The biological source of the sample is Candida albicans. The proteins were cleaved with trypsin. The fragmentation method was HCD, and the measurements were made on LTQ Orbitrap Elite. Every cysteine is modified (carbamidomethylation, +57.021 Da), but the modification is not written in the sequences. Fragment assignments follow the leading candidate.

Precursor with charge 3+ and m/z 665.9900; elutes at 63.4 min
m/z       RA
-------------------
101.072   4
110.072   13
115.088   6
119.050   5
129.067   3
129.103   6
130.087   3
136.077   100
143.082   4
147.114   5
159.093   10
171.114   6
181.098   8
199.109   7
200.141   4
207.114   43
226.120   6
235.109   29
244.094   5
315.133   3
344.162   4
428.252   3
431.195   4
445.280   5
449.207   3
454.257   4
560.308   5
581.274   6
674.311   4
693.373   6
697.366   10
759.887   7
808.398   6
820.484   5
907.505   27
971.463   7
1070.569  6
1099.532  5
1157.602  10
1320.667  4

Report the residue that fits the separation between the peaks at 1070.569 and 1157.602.
Spacing 87.033 -> serine (S), residue mass 87.032.

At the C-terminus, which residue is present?
K, lysine.

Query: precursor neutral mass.
M = (m/z − 1.00728) × 3 = 1994.948 Da.

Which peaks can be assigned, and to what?
147.114  y1
445.280  y4
560.308  y5
697.366  y6
907.505  y8
454.257  y8^2
1070.569  y9
1157.602  y10
1320.667  y11
759.887  y13^2
235.109  b2
129.103  y1-H2O
130.087  y1-NH3
428.252  y4-NH3
808.398  y14-H2O^2
207.114  a2
115.088  int(AA-CO)
129.067  int(AG)
143.082  int(AA)
171.114  int(GL)
181.098  int(PT-H2O)
199.109  int(PT)
244.094  int(DQ)
315.133  int(AAGD)
449.207  int(PTYS)
101.072  Q immonium
110.072  H immonium
136.077  Y immonium

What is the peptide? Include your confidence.
  YAAGDPTYSYPIHDQGLK 0.99

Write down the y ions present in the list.
y1, y4, y5, y6, y8, y9, y10, y11 and y13.